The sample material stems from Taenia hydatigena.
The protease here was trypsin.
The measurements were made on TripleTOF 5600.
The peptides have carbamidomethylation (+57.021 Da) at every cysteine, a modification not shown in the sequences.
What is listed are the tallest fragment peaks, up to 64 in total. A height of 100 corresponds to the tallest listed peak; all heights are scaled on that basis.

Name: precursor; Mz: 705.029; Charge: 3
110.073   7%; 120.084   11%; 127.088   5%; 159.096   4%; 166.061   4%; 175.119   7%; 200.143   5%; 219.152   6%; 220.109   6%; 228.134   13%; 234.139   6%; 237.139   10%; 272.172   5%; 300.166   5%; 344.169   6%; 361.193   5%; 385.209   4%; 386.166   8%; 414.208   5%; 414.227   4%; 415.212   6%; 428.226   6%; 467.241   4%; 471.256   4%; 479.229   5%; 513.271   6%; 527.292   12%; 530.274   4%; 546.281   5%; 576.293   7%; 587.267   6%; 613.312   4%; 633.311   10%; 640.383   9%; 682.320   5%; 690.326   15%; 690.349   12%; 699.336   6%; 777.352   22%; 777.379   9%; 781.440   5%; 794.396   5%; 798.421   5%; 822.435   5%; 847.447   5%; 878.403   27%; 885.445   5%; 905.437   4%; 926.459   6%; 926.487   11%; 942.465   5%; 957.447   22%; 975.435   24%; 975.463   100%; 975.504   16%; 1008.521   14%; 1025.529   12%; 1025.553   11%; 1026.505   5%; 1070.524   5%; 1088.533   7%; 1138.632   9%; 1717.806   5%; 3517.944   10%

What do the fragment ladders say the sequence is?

Since the precursor at m/z 705.029 has charge 3+, its neutral mass is 2112.065 Da.

With water plus a proton (19.018) as the starting point, the y ladder from the C-terminus reads:
y1 175.119: +156.101 = R
y2 361.193: +186.074 = W
y(n) 576.293: +215.100 = a gap that could be N + T, or Q + S
y(n) 633.311: +57.018 = G
y(n) 690.326: +57.015 = G
y(n) 777.352: +87.026 = S
y(n) 878.403: +101.051 = T
y(n) 975.463: +97.060 = P
y(n) 1088.533: +113.070 = L/I
Remainder from the last y ion to MH+: 1024.54 = a gap, not read here

In the b series, reading runs from the N-terminus and begins at a proton (1.007):
b2 228.134: +227.127 = a gap that could be A + R, or L/I + N, or Q + V
b3 414.208: +186.074 = W
b4 527.292: +113.084 = L/I
b5 640.383: +113.091 = L/I
b(n) 926.487: +286.104 = a gap, not read here
b(n) 1025.553: +99.066 = V
b(n) 1138.632: +113.079 = L/I

Partial sequence: <gap 227.127>WLL<gap 286.104>VLPTSGG<gap 215.100>WR. L is written for L/I.

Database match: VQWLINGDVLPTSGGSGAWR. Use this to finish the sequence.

VQ accounts for the 227.127 gap (calc. 227.127).
NGD accounts for the 286.104 gap (calc. 286.091).
SGA accounts for the 215.100 gap (calc. 215.091).
Calculated mass 2112.075 Da; observed 2112.065 Da.

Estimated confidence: almost certain, 99%
Peak identities: 175.119 (y1); 200.143 (a2); 228.134 (b2); 344.169 (y2-NH3); 361.193 (y2); 385.209 (internal GDVL); 386.166 (internal NGDV); 414.208 (b3); 414.227 (y3-H2O); 415.212 (y3-NH3); 428.226 (internal QWL); 479.229 (y10-H2O²⁺); 527.292 (b4); 576.293 (y5); 633.311 (y6); 640.383 (b5); 690.326 (y7); 777.352 (y8); 878.403 (y9); 926.487 (b8); 957.447 (y10-H2O); 975.463 (y10); 1008.521 (b9-NH3); 1025.553 (b9); 1070.524 (y11-H2O); 1088.533 (y11); 1138.632 (b10)